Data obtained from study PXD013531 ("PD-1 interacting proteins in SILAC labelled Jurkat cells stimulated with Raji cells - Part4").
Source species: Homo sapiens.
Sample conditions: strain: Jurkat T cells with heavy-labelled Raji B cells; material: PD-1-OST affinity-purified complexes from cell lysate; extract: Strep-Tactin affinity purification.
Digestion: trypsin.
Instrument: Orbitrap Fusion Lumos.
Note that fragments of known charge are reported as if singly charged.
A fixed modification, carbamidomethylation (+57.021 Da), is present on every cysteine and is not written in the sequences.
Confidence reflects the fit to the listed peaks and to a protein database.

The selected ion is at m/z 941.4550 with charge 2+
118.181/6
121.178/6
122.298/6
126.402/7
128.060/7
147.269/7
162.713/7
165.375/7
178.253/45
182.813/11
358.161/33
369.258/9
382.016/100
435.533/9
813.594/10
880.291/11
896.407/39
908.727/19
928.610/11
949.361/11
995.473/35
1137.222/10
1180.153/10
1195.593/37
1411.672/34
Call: LEDLSESIVNDFAYMK(+8)
Match probability: 90%
Next best: none in contention
Chemical formula: C77[13C]6H128N16[15N]2O29S; Calculated monoisotopic mass: 1880.8957 Da; Mass error: -0.2 ppm; Cleavages seen: 5 of 15; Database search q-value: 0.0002; Protein match: Transmembrane emp24 domain-containing protein 10 (TMED10, P49755); Taxon: Homo sapiens; Order not fixed by the main ion series: L1-D3, S5-E6, S7-I8, N10-K16
Fragment assignments:
| m/z | ion |
|---|---|
| 358.161 | b3 |
| 896.407 | y7 |
| 995.473 | y8 |
| 1195.593 | y10 |
| 1411.672 | y12 |